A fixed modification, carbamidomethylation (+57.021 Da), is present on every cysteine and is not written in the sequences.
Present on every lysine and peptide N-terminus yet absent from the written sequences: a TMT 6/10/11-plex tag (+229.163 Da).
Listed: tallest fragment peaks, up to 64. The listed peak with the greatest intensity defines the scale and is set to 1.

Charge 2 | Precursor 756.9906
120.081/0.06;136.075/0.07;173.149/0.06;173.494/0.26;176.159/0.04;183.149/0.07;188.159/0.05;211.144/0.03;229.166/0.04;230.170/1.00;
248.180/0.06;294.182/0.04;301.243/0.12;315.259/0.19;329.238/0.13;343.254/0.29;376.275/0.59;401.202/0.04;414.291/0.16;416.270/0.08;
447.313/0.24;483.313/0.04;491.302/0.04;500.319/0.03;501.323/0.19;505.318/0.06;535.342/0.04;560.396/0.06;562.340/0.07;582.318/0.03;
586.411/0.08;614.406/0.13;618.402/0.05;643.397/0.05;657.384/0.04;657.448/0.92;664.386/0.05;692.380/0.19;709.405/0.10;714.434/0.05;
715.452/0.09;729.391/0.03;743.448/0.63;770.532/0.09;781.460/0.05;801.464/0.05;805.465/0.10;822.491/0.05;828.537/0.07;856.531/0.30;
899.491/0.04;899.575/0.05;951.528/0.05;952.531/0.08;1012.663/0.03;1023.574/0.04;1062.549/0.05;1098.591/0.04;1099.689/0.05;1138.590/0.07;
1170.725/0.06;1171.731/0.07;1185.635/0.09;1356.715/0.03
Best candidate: ALSLELLPAK
Estimated probability: 0.60
Alternative assignments: ALLSELLPAK (confidence 0.05); LALSELLPAK (confidence 0.05)
Matched peaks for the leading candidate: 376.275: y1, 447.313: y2, 657.448: y4, 770.532: y5, 899.575: y6, 1012.663: y7, 1099.689: y8, 414.291: b2, 501.323: b3, 614.406: b4, 743.448: b5, 856.531: b6, 483.313: b3-18, 586.411: a4, 715.452: a5, 828.537: a6, 183.149: internal LP-28, 211.144: internal LP, 230.170: cleaved tag

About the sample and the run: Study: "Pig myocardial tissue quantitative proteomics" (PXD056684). Source species: Sus scrofa domesticus. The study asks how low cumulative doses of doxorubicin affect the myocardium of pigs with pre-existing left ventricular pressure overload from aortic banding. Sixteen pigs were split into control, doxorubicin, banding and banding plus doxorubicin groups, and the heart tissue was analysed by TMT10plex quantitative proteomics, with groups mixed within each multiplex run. Recorded for this sample: strain: Large White; material: myocardial tissue. The digesting enzyme was trypsin. The spectra come from Orbitrap Fusion, and fragmentation was by HCD.